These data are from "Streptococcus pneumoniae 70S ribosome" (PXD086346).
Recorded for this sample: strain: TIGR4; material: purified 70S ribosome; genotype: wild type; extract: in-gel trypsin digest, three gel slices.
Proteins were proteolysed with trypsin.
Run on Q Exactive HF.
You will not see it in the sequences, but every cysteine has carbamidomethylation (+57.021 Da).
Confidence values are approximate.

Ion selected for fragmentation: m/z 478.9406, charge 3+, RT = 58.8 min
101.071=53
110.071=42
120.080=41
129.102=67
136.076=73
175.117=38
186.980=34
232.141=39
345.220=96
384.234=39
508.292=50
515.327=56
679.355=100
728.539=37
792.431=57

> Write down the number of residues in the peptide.
Peptide length = 13 residues.

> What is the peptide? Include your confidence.
KATTIQLGNYIGR, 99%

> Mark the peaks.
y6 (679.355), y3 (345.220), immonium Y (136.076), y7 (792.431), b5 (515.327), immonium Q (101.071), y4 (508.292), y2 (232.141), y1 (175.117)

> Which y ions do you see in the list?
y1, y2, y3, y4, y6 and y7.

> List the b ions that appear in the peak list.
b5.

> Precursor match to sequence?
The calculated m/z is 478.9403, so the error is +0.6 ppm.